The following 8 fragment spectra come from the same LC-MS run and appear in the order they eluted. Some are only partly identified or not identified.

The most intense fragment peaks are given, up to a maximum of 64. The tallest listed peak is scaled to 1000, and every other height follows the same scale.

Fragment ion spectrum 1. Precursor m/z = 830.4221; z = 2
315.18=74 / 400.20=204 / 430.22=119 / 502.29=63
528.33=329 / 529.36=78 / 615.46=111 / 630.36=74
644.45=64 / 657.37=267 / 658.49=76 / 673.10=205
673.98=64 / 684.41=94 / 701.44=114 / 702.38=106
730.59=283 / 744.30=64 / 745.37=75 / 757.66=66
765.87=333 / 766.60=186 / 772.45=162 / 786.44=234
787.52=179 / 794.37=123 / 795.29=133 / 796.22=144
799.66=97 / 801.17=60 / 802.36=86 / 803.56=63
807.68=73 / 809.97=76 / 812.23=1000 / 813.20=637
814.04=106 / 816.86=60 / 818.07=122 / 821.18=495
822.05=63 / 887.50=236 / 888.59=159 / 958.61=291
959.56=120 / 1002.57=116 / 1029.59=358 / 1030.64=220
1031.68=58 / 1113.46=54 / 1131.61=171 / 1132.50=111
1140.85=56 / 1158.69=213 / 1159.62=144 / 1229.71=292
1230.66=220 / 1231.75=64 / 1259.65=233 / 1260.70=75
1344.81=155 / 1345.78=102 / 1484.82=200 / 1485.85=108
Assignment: KADDAEAATEEKPKR via the M+1 peak
Assignment confidence: 99%
Molecular formula: C68H115N21O27; Explained intensity: 64%; Bond coverage: 13 of 14; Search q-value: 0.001; Species: Butyrivibrio fibrisolvens
Peak identities: b3 at 315.18 | y3 at 400.20 | b4 at 430.22 | y4 at 528.33 | y4 isotope at 529.36 | y11++ at 615.46 | b6 at 630.36 | y5 at 657.37 | y5 isotope at 658.49 | y12++ at 673.10 | b7-NH3 at 684.41 | b7 at 701.44 | y13++ at 730.59 | y14++ at 765.87 | b8 at 772.45 | y6 at 786.44 | prec-H2O++ at 821.18 | y7 at 887.50 | y7 isotope at 888.59 | y8 at 958.61 | y8 isotope at 959.56 | b10 at 1002.57 | y9 at 1029.59 | y9 isotope at 1030.64 | b11-H2O at 1113.46 | b11 at 1131.61 | b11 isotope at 1132.50 | y10 at 1158.69 | y10 isotope at 1159.62 | y11 at 1229.71 | y11 isotope at 1230.66 | b12 at 1259.65 | b12 isotope at 1260.70 | y12 at 1344.81 | y12 isotope at 1345.78 | b14 at 1484.82 | b14 isotope at 1485.85

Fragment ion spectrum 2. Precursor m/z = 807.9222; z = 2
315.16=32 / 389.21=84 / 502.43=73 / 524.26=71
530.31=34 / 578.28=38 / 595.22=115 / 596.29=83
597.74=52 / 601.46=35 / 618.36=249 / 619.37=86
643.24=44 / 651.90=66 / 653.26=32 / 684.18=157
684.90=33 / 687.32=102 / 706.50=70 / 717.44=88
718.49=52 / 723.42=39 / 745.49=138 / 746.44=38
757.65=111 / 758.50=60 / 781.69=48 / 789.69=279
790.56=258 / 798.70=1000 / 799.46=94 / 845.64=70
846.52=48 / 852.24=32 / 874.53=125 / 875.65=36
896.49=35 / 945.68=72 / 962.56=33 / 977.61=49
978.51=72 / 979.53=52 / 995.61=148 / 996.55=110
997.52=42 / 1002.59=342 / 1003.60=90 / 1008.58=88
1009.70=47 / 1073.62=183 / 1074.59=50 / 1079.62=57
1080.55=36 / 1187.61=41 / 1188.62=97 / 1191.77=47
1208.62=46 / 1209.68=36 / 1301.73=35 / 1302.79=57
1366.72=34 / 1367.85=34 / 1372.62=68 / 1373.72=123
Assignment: VFGDDAYKVPVSSTK via the M+2 peak
Assignment confidence: 90%
Molecular formula: C73H113N17O24; Explained intensity: 28%; Bond coverage: 8 of 14; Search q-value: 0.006; Species: Butyrivibrio fibrisolvens
Peak identities: y6-NH3 at 601.46 | y6 at 618.36 | y6 isotope at 619.37 | y13++ at 684.18 | y7 at 717.44 | y7 isotope at 718.49 | y14++ at 757.65 | y8 at 845.64 | y8 isotope at 846.52 | b8 at 896.49 | b9-H2O at 977.61 | b9-NH3 at 978.51 | b9-NH3 isotope at 979.53 | b9 at 995.61 | b9 isotope at 996.55 | y9 at 1008.58 | y9 isotope at 1009.70 | y10 at 1079.62 | y10 isotope at 1080.55 | b11 at 1191.77 | y13 at 1366.72 | y13 isotope at 1367.85

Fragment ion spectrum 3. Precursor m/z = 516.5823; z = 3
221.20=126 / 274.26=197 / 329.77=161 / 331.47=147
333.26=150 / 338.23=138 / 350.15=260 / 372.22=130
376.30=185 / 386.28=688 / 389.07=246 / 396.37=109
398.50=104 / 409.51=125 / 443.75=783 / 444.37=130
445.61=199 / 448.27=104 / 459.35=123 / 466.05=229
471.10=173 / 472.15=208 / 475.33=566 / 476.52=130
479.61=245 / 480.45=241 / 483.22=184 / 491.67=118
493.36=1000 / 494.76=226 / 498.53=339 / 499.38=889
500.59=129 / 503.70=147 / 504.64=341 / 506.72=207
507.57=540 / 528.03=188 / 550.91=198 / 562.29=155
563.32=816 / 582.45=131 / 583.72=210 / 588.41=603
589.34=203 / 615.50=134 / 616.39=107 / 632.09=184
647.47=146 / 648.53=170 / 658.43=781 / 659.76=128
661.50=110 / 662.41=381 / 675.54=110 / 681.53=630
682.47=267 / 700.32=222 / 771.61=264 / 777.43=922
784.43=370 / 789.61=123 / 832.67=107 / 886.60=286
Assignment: RPAAFDIDVDEN[Deamidated]GK
Assignment confidence: 95%
Molecular formula: C66H102N18O25; Explained intensity: 37%; Bond coverage: 7 of 13; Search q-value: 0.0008; Species: Butyrivibrio fibrisolvens
Peak identities: b6++ at 329.77 | b7++ at 386.28 | b4 at 396.37 | b8++ at 443.75 | y4 at 448.27 | b9++ at 493.36 | b10++ at 550.91 | y5 at 563.32 | b11++ at 615.50 | b6 at 658.43 | y6 at 662.41 | b7 at 771.61 | y7 at 777.43 | b8 at 886.60

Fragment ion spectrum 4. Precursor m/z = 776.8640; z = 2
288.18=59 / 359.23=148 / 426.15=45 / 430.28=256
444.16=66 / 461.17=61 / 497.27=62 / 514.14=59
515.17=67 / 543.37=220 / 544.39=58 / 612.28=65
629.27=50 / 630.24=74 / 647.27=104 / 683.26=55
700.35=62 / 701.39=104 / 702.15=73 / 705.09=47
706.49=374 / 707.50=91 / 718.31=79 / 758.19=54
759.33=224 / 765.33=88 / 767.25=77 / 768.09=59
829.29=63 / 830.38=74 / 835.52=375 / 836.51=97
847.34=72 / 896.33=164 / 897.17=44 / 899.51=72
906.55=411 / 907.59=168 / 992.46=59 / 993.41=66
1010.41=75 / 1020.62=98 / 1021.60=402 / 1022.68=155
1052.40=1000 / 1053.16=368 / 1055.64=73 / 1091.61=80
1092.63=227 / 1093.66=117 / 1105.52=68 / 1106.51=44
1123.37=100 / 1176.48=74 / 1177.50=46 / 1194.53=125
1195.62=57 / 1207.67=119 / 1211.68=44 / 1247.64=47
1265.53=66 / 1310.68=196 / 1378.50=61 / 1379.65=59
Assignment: SGSNDAN[Deamidated]AEYLAAIR
Assignment confidence: 98%
Molecular formula: C64H101N19O26; Explained intensity: 60%; Bond coverage: 11 of 14; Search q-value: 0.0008; Species: Butyrivibrio fibrisolvens
Peak identities: y2 at 288.18 | y3 at 359.23 | y4 at 430.28 | b5-NH3 at 444.16 | b5 at 461.17 | b6-H2O at 514.14 | b6-NH3 at 515.17 | y5 at 543.37 | y5 isotope at 544.39 | b7-H2O at 629.27 | b7-NH3 at 630.24 | b7 at 647.27 | b8-H2O at 700.35 | y13++ at 705.09 | y6 at 706.49 | y6 isotope at 707.50 | b8 at 718.31 | b9-H2O at 829.29 | b9-NH3 at 830.38 | y7 at 835.52 | y7 isotope at 836.51 | b9 at 847.34 | y8 at 906.55 | y8 isotope at 907.59 | b10-H2O at 992.46 | b10-NH3 at 993.41 | b10 at 1010.41 | y9 at 1021.60 | y9 isotope at 1022.68 | y10 at 1092.63 | y10 isotope at 1093.66 | b11-H2O at 1105.52 | b11 at 1123.37 | b12-H2O at 1176.48 | b12 at 1194.53 | b12 isotope at 1195.62 | y11 at 1207.67 | b13-H2O at 1247.64 | b13 at 1265.53

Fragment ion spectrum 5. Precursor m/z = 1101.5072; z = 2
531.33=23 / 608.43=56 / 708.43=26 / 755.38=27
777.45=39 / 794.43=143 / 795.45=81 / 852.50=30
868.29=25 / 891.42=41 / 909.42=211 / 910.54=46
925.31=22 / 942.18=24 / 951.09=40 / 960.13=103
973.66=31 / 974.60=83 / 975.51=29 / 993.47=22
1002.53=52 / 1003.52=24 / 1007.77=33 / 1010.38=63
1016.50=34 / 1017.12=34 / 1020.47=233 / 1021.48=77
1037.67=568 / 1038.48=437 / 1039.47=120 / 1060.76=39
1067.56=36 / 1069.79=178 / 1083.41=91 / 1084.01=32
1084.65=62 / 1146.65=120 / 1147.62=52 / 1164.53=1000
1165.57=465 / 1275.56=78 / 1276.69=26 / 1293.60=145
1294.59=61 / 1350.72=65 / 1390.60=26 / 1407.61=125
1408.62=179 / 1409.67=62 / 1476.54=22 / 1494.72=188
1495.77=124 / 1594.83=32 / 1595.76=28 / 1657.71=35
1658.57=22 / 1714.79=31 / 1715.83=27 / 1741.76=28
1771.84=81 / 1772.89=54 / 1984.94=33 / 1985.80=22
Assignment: GLIM[Oxidation]GGYSGGEPGTN[Deamidated]GEFSGVAK
Assignment confidence: 85%
Molecular formula: C94H144N24O35S; Explained intensity: 59%; Bond coverage: 14 of 22; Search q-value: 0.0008; Species: Butyrivibrio fibrisolvens
Peak identities: y6 at 608.43 | b7 at 708.43 | y8 at 794.43 | b9 at 852.50 | y9 or b10 at 909.42 | y20++ at 960.13 | y10-NH3 at 993.47 | y21++ at 1016.50 | b11-H2O at 1020.47 | y11 at 1067.56 | y12-H2O at 1146.65 | y12 at 1164.53 | y12 isotope at 1165.57 | y13 or b14 at 1293.60 | y14 at 1350.72 | y15 at 1407.61 | b15 at 1408.62 | b15 isotope at 1409.67 | y16 at 1494.72 | y16 isotope at 1495.77 | b17 at 1594.83 | b17 isotope at 1595.76 | y17 at 1657.71 | y17 isotope at 1658.57 | y18 at 1714.79 | y18 isotope at 1715.83 | b18 at 1741.76 | y19 at 1771.84 | y19 isotope at 1772.89 | b21 at 1984.94 | b21 isotope at 1985.80

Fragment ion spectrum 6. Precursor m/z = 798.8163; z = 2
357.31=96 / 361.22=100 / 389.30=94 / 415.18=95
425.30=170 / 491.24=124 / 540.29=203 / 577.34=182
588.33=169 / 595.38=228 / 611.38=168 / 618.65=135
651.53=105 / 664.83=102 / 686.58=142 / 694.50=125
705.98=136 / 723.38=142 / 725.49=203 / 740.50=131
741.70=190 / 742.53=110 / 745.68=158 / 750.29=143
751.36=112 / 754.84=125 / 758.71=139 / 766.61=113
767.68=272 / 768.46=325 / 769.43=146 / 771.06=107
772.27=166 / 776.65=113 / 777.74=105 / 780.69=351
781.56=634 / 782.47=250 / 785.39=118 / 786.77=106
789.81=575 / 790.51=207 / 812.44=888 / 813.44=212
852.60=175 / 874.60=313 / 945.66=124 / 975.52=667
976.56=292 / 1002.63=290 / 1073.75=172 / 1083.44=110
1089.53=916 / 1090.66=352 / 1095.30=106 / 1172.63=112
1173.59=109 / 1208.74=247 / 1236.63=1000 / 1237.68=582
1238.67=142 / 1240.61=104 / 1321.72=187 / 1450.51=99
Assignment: NN[Deamidated]MFNYSNADYDK
Assignment confidence: 80%
Other contenders: N[Deamidated]NMFNYSNADYDK, probability 15%
Species: Butyrivibrio fibrisolvens
Peak identities, assuming the first: b3 at 361.22 | y3 at 425.30 | b4-NH3 at 491.24 | y4 at 540.29 | y5 at 611.38 | y6 at 725.49 | b6 at 785.39 | prec-H2O++ at 789.81 | y7 at 812.44 | y7 isotope at 813.44 | y8 at 975.52 | y8 isotope at 976.56 | y9 at 1089.53 | y9 isotope at 1090.66 | b10 at 1172.63 | y10 at 1236.63 | y10 isotope at 1237.68 | b12 at 1450.51

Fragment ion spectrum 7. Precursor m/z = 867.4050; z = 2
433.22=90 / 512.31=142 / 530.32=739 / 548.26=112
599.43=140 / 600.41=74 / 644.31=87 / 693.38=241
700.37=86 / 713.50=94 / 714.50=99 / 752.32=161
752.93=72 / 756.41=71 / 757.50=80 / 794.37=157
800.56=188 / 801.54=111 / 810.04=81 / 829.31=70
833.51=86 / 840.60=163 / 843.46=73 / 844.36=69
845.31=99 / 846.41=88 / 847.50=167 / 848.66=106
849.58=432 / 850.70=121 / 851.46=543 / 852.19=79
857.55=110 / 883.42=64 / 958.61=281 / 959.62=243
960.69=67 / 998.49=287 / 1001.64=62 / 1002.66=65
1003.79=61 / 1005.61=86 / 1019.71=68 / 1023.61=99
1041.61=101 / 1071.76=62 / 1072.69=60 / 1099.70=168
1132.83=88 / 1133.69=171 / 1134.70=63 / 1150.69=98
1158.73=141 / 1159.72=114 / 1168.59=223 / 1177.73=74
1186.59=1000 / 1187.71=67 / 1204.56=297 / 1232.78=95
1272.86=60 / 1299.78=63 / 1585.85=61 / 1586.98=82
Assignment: GFETLSTFGTYPN[Deamidated]GNK
Assignment confidence: 80%
Other contenders: GFETLSTFGTYPNGN[Deamidated]K, probability 15%
Species: Butyrivibrio fibrisolvens
Peak identities, assuming the first: y4 at 433.22 | y5-H2O at 512.31 | y5 at 530.32 | b5 at 548.26 | y6 at 693.38 | y14-H2O++ at 756.41 | y7 at 794.37 | y8-H2O at 833.51 | y8 at 851.46 | b8 at 883.42 | y9 at 998.49 | b10-H2O at 1023.61 | b10 at 1041.61 | y10 at 1099.70 | y11-H2O at 1168.59 | y11 at 1186.59 | y11 isotope at 1187.71 | b11 at 1204.56 | y12 at 1299.78

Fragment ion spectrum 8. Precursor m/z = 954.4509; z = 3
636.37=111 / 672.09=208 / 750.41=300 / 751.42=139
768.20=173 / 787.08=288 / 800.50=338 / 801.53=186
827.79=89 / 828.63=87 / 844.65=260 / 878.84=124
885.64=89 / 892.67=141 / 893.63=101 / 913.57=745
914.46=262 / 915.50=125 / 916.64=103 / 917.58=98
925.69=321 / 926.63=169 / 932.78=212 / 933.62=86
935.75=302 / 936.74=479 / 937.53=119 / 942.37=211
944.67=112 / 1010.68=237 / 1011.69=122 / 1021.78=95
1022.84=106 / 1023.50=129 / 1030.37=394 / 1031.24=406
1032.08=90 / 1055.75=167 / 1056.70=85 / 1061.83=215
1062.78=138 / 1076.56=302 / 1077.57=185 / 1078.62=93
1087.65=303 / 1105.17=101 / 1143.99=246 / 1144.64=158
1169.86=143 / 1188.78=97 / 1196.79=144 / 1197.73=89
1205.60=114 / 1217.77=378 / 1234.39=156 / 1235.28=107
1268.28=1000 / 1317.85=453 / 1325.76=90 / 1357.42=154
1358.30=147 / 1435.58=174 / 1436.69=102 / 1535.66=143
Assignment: LKELTSQPIWEVDDEYYNNEVM[Oxidation]K via the M+2 peak
Assignment confidence: 90%
Other contenders: LKELTSQPIWEVDDEYYN[Deamidated]NEVM[Oxidation]K via the M+1 peak, probability 5%
Molecular formula: C127H191N29O44S; Explained intensity: 41%; Bond coverage: 14 of 22; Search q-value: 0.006; Species: Butyrivibrio fibrisolvens
Peak identities, assuming the first: y5 at 636.37 | y6 at 750.41 | y6 isotope at 751.42 | y12++ at 768.20 | b7 at 800.50 | b7 isotope at 801.53 | b15++ at 892.67 | y7 at 913.57 | y7 isotope at 914.46 | y14++ at 925.69 | b9 at 1010.68 | b9 isotope at 1011.69 | y16++ at 1030.37 | b17++ at 1055.75 | y8 at 1076.56 | y8 isotope at 1077.57 | b19++ at 1169.86 | y19++ at 1188.78 | b10 at 1196.79 | b10 isotope at 1197.73 | y9 at 1205.60 | b20++ at 1234.39 | b11 at 1325.76 | b22++ at 1357.42 | y11 at 1435.58 | y11 isotope at 1436.69

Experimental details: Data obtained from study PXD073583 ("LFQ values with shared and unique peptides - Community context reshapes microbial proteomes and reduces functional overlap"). Conditions of this sample: medium: YCFA medium. Proteins were cut into peptides with trypsin. Frag. method: CID. Fragment m/z values are accurate only to about 0.5.